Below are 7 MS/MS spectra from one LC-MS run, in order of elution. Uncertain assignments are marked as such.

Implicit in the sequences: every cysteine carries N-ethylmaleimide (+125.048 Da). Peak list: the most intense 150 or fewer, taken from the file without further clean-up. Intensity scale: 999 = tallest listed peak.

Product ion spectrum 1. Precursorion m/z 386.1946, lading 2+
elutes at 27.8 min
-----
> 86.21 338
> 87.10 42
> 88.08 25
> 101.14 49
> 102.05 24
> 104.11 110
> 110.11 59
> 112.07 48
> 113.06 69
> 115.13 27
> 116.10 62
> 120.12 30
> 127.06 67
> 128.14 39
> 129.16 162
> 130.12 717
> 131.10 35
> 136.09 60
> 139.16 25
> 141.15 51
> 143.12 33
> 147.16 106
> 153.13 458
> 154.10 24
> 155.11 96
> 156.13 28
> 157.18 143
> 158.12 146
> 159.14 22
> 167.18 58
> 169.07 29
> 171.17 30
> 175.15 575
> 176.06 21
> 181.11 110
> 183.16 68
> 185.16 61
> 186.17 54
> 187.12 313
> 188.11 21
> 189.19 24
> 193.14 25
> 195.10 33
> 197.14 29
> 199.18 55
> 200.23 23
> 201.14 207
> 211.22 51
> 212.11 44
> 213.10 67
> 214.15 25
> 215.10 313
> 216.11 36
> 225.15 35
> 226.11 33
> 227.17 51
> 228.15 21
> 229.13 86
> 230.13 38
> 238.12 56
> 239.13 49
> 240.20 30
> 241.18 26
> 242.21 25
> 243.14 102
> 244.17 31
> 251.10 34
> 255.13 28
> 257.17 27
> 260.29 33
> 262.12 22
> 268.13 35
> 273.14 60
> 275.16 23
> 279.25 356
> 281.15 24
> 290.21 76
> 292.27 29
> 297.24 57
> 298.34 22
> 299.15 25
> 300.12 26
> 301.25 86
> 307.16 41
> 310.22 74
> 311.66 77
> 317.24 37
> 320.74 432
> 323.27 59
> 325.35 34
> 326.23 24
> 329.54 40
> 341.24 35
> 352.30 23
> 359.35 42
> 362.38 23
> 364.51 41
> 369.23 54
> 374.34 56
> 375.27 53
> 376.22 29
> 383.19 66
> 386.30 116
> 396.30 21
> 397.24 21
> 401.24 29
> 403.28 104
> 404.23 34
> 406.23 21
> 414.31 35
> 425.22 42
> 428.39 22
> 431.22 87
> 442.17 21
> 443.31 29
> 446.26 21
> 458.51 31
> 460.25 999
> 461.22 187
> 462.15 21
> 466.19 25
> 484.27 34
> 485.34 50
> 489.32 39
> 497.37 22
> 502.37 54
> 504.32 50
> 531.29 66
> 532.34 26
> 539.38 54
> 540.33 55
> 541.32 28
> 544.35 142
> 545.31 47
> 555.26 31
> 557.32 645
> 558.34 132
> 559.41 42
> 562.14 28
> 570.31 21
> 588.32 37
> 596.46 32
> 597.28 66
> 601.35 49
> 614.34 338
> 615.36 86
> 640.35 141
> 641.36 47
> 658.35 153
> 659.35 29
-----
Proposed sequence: (+26)-MGPGIDR (moderate, 75%)
Neutral mass: 770.375 Da
Annotated peaks: 460.25 -> y4; 130.12 -> a1; 557.32 -> y5; 175.15 -> y1; 279.25 -> y5^2+; 86.21 -> L/I immonium; 614.34 -> y6; 187.12 -> a2; 215.10 -> b2; 461.22 -> y4 13C; 158.12 -> b1; 157.18 -> y1-H2O; 558.34 -> y5 13C; 104.11 -> M immonium; 403.28 -> y3; 615.36 -> y6 13C; 290.21 -> y2; 404.23 -> y3 13C; 197.14 -> b2-H2O

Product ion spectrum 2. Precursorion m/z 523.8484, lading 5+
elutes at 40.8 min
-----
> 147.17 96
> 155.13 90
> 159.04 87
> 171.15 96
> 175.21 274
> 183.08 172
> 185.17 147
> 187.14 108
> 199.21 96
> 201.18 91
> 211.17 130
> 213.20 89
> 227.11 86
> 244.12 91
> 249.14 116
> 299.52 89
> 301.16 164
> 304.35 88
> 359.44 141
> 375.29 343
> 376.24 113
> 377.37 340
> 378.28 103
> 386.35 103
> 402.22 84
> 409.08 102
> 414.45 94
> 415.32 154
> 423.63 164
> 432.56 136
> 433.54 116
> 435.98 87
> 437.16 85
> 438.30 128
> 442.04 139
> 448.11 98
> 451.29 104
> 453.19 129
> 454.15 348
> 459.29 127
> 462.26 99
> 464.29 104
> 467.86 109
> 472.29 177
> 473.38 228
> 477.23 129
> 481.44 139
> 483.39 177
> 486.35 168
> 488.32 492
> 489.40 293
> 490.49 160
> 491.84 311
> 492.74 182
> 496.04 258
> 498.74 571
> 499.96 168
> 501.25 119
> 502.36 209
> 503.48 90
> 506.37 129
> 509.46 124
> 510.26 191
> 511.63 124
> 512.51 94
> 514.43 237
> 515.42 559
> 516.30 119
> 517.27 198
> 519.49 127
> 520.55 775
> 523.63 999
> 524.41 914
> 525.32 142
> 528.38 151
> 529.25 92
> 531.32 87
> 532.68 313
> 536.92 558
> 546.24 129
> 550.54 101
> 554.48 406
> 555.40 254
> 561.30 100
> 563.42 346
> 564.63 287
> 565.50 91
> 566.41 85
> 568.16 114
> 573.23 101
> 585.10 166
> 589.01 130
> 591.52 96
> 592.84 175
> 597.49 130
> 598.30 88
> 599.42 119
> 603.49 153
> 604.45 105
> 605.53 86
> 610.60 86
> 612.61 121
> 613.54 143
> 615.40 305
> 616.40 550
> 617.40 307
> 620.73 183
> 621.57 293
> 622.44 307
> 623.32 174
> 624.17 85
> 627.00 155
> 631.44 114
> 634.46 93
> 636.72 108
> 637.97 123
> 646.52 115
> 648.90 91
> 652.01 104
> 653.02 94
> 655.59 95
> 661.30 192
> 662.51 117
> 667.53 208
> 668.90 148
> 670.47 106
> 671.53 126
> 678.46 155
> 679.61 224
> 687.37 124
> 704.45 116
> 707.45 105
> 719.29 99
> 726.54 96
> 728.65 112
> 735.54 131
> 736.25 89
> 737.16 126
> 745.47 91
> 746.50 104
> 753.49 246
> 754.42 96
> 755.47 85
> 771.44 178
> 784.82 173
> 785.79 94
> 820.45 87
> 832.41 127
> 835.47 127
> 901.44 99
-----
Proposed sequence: (ac)-ADKDYHFKVDNDENEHQLSLR (high, 90%)
Mods: acetylation on the N-terminus; Matched intensity: 17%; Neutral mass: 2614.206 Da
Annotated peaks: 520.55 -> parent-H2O^5+; 616.40 -> y5; 488.32 -> y4; 563.42 -> y9^2+; 375.29 -> y3; 377.37 -> y6^2+; 615.40 -> y15^3+; 175.21 -> y1; 753.49 -> y6; 472.29 -> b4; 631.44 -> b10^2+; 376.24 -> y3 13C; 901.44 -> b7-H2O; 754.42 -> y6 13C; 201.18 -> a2

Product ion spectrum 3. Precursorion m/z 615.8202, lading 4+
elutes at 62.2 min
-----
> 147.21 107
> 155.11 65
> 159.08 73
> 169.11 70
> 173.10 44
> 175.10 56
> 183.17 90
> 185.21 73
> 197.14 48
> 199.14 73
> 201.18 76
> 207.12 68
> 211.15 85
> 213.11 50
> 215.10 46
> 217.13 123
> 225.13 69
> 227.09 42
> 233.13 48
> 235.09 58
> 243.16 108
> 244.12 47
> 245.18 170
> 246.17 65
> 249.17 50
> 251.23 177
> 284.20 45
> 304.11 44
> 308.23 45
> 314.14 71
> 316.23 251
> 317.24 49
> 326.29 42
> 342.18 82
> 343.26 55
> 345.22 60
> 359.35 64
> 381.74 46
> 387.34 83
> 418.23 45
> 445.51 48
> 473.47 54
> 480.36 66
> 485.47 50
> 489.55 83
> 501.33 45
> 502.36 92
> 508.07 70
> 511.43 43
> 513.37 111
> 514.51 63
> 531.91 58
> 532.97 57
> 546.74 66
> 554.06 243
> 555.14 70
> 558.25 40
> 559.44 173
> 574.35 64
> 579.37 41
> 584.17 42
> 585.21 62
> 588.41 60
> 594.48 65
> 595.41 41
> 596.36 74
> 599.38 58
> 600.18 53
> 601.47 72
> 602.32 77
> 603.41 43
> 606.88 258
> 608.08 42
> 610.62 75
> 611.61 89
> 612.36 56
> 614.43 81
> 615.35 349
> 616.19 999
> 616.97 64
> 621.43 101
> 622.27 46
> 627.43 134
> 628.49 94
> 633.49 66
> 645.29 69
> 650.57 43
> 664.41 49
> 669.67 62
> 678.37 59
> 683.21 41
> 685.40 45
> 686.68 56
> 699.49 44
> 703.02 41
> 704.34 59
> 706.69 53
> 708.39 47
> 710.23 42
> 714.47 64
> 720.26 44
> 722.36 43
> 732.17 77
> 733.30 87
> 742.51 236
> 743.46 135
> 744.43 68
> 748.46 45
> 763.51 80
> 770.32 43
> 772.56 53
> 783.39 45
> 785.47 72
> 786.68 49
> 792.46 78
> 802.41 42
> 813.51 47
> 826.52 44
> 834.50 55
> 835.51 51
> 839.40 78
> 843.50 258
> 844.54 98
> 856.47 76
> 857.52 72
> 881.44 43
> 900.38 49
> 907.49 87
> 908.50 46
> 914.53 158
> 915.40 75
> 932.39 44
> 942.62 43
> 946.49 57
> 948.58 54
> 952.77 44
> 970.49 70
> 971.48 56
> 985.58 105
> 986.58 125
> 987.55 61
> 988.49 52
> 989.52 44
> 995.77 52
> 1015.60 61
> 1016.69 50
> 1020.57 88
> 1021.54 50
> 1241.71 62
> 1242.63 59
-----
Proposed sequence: (+26)-IKPHLM(ox)SQELPEDWDKQPVK (high, 85%)
Mods: an acetaldehyde adduct on the N-terminus and oxidation on M6; Matched intensity: 13%; Neutral mass: 2459.252 Da
Annotated peaks: 554.06 -> b9^2+; 742.51 -> y12^2+; 147.21 -> y1; 621.43 -> y10^2+; 502.36 -> b4; 183.17 -> b3^2+; 611.61 -> parent-H2O^4+; 489.55 -> b8^2+ or y12-H2O^3+; 159.08 -> W immonium; 714.47 -> y6; 1241.71 -> y10; 1015.60 -> y8; 1242.63 -> y10 13C; 599.38 -> y5; 995.77 -> b16^2+; 1016.69 -> y8 13C; 900.38 -> y7

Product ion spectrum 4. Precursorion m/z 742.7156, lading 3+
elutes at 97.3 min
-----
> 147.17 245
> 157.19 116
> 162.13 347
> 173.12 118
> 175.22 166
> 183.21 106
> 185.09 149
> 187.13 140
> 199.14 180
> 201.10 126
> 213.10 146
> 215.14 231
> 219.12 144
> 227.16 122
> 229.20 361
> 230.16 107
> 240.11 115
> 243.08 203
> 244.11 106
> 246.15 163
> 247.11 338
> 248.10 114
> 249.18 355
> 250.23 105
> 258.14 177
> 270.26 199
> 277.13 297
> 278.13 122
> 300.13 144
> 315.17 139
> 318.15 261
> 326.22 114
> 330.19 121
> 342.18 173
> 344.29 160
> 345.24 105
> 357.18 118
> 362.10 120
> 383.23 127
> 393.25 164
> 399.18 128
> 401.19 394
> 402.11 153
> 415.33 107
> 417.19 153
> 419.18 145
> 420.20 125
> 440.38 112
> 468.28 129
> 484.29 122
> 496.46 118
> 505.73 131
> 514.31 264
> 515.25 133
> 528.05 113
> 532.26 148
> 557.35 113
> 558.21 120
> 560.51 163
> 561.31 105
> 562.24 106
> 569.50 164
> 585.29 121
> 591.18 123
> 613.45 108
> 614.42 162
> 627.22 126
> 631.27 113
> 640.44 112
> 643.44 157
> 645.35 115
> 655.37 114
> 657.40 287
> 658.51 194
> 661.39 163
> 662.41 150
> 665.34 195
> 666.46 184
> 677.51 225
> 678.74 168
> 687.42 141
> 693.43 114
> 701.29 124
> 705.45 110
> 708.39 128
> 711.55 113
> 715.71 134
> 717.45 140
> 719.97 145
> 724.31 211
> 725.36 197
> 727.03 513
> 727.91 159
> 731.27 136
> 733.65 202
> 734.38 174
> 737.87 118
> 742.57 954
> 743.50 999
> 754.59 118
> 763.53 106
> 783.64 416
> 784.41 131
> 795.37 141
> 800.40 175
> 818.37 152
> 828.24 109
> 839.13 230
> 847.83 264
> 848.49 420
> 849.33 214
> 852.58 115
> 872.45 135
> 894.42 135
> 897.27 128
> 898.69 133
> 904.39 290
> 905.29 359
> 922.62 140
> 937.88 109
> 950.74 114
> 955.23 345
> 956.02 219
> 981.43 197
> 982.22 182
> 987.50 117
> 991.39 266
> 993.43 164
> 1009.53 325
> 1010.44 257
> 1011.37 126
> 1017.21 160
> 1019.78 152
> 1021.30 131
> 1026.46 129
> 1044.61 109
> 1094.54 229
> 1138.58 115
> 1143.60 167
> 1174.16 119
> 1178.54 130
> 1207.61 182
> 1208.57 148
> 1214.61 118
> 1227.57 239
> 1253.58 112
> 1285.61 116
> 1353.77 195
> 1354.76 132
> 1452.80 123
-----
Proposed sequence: (ac)-FGATLEIVTDKSQEGSQFVK (moderate, 80%)
Neutral mass: 2225.125 Da
Annotated peaks: 727.03 -> y13^2+; 783.64 -> y14^2+; 229.20 -> b2-H2O or y2-NH3; 162.13 -> a1; 955.23 -> y17^2+; 247.11 -> b2; 1009.53 -> y9; 904.39 -> y16^2+; 991.39 -> b18^2+; 847.83 -> y15^2+; 318.15 -> b3; 1010.44 -> y9 13C; 147.17 -> y1; 677.51 -> y12^2+; 665.34 -> y6; 1353.77 -> y12; 569.50 -> y10^2+; 393.25 -> y3; 661.39 -> b6; 246.15 -> y2; 532.26 -> b5; 419.18 -> b4; 219.12 -> a2; 300.13 -> b3-H2O; 922.62 -> y8; 1354.76 -> y12 13C; 627.22 -> y11^2+; 1452.80 -> y13

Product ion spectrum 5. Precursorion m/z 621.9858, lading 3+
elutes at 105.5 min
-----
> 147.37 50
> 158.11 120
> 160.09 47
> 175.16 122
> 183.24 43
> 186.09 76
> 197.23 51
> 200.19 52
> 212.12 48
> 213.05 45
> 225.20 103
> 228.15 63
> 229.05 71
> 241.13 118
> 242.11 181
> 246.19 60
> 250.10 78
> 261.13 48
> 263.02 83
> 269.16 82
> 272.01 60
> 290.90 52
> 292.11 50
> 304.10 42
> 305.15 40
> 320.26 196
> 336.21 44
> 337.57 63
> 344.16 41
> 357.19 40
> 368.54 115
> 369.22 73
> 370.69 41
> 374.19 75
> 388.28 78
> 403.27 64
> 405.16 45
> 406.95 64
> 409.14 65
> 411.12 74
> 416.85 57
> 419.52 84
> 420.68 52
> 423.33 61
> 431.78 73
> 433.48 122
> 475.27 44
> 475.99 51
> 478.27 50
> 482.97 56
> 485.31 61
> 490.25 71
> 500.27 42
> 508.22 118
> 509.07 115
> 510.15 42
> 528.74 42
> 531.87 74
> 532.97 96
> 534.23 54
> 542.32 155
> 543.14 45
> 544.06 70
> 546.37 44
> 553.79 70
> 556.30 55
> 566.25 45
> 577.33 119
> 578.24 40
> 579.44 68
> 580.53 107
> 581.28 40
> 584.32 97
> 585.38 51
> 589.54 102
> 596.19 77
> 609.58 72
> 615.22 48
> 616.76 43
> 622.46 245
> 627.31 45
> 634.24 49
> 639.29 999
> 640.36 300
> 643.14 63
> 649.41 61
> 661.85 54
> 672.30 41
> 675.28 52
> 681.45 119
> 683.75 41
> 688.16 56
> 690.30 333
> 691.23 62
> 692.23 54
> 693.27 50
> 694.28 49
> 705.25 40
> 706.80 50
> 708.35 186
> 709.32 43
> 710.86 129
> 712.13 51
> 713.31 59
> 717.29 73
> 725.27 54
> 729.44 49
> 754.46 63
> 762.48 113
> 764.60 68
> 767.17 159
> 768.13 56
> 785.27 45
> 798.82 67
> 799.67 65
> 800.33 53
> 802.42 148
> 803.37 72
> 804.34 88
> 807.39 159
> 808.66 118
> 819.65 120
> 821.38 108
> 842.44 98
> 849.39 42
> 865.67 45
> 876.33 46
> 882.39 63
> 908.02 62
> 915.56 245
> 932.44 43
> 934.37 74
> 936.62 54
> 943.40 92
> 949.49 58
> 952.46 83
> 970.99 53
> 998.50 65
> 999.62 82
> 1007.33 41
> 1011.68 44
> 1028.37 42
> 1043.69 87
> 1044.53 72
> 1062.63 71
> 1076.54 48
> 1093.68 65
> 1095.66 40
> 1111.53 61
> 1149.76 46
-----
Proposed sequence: (ac)-M(ox)GGFGSIIQLYPGGGPVR (very low, 35%)
Neutral mass: 1862.936 Da
Annotated peaks: 639.29 -> y7; 690.30 -> b13^2+ or b7-H2O; 640.36 -> y7 13C; 915.56 -> y9; 320.26 -> y7^2+; 708.35 -> b7; 542.32 -> y6; 802.42 -> y8; 175.16 -> y1; 158.11 -> y1-NH3; 681.45 -> b13-H2O^2+; 577.33 -> b6-H2O; 508.22 -> b5; 821.38 -> b8; 1043.69 -> y10; 490.25 -> b5-H2O; 1062.63 -> b10; 485.31 -> y5; 949.49 -> b9; 543.14 -> y6 13C; 709.32 -> b7 13C; 304.10 -> b3; 578.24 -> b6-H2O 13C

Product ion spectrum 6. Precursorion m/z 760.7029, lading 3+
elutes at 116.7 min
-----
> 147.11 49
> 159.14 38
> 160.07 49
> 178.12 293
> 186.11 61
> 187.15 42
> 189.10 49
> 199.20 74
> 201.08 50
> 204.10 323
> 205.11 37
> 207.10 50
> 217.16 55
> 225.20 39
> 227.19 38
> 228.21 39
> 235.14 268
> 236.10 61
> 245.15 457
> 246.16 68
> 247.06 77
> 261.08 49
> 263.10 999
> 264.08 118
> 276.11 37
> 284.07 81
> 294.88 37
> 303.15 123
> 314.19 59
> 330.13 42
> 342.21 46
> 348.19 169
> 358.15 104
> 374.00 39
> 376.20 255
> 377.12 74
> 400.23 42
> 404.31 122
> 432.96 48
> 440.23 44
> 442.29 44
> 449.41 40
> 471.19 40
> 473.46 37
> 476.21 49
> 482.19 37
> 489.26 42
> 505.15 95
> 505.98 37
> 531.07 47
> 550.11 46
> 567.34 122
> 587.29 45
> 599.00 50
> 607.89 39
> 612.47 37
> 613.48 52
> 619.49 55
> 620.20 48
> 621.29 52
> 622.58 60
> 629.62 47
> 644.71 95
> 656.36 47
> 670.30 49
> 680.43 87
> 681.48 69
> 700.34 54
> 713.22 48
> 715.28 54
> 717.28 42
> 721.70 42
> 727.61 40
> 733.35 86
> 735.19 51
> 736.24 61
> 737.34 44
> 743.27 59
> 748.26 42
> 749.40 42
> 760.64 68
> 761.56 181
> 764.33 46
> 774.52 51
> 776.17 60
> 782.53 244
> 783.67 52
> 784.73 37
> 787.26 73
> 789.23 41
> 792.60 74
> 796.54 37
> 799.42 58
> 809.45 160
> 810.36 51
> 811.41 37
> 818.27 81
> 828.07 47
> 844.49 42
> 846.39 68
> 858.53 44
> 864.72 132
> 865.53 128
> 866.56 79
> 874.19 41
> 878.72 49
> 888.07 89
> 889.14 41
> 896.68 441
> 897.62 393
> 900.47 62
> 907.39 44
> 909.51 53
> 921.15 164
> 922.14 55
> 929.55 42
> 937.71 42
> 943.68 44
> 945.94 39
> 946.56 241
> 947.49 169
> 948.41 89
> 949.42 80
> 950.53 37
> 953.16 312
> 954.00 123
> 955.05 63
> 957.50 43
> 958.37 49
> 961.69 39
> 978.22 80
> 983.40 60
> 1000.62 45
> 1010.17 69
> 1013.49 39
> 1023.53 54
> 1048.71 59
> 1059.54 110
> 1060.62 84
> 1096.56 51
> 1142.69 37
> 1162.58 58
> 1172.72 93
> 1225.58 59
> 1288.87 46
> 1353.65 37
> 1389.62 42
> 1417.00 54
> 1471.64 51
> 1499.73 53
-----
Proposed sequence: (ac)-YGIICM(ox)EDLIHEIYTVGK (moderate, 75%)
Neutral mass: 2279.087 Da
Annotated peaks: 263.10 -> b2; 245.15 -> b2-H2O or b4^2+; 896.68 -> y14^2+; 204.10 -> y2; 953.16 -> y15^2+; 178.12 -> a1; 235.14 -> a2; 376.20 -> b3; 782.53 -> y13^2+; 946.56 -> y8; 348.19 -> a3; 947.49 -> y8 13C; 809.45 -> y7; 303.15 -> y3; 567.34 -> y5; 404.31 -> y4; 1059.54 -> y9; 358.15 -> b3-H2O; 644.71 -> y11^2+; 1172.72 -> y10; 680.43 -> y6; 1060.62 -> y9 13C; 377.12 -> b3 13C; 846.39 -> b6-H2O; 810.36 -> y7 13C; 1471.64 -> b11; 147.11 -> y1; 717.28 -> b5; 489.26 -> b4

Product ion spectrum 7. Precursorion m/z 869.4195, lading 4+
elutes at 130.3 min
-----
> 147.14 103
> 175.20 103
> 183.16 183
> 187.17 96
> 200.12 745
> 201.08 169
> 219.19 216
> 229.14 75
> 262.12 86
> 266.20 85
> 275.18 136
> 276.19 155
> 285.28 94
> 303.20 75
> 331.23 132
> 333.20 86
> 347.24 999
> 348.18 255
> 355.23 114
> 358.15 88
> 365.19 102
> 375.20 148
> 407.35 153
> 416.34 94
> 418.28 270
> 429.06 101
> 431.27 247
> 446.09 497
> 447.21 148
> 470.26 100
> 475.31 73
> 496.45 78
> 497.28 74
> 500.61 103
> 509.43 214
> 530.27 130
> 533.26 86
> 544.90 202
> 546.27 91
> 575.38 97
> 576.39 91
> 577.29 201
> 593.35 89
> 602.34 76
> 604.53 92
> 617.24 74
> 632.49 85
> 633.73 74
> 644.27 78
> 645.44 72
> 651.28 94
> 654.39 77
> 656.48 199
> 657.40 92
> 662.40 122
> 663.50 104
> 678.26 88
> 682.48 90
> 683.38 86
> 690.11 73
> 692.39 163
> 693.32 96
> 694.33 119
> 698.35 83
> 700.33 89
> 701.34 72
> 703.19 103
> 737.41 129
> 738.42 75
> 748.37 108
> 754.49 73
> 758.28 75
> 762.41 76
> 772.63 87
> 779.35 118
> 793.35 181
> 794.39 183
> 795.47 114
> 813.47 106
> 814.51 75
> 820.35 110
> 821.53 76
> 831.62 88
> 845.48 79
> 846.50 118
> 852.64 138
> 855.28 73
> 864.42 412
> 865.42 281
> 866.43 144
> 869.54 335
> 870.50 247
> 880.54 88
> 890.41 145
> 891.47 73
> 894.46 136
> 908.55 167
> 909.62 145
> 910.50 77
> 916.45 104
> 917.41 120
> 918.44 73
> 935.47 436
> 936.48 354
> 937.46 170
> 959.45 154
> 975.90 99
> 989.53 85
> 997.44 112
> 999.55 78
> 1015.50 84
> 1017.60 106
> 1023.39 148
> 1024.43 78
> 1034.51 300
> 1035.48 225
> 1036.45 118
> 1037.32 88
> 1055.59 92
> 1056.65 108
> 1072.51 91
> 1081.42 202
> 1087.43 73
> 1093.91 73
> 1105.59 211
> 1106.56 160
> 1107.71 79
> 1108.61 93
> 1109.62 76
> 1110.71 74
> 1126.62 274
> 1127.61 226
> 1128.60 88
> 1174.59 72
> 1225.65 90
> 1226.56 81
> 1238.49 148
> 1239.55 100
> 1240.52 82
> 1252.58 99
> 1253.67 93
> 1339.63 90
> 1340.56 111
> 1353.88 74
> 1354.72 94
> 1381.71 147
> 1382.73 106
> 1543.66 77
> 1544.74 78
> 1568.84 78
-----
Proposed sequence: (ac)-LFQVSTLDAALSGTLSGVEGFTSQEDQEM(ox)LSR (very low, 35%)
Neutral mass: 3473.649 Da
Annotated peaks: 431.27 -> b3; 1023.39 -> y8; 375.20 -> y3; 1238.49 -> y10; 852.64 -> b17^2+; 275.18 -> a2; 894.46 -> y7; 530.27 -> b4; 779.35 -> y6; 813.47 -> b7-H2O; 1017.60 -> b9; 175.20 -> y1; 1239.55 -> y10 13C; 651.28 -> y5; 1339.63 -> y11; 700.33 -> b6-H2O; 262.12 -> y2; 999.55 -> b9-H2O; 1024.43 -> y8 13C; 1544.74 -> y13 13C; 1543.66 -> y13; 762.41 -> y6-NH3; 303.20 -> b2; 617.24 -> b5; 1093.91 -> y20^2+

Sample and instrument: The study covers Homo sapiens and Mus musculus. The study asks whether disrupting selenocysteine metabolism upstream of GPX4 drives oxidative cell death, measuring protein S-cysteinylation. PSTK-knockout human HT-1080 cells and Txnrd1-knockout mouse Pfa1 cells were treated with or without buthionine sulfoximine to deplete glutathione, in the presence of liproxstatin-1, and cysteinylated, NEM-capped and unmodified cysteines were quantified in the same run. In situ TCA precipitation, lysis with NEM thiol blocking, acetone re-precipitation, in-gel trypsin digestion; C18 nanoLC 130-min gradient, Orbitrap Fusion Lumos with FAIMS (-40/-55/-70 V), DDA with HCD and ion-trap MS2. Conditions of this sample: extract: in-gel tryptic digest. Protein cleavage by trypsin. Spectra were acquired by HCD fragmentation; the instrument was Orbitrap Fusion Lumos. Low-resolution MS/MS; allow 0.5 m/z on fragment masses.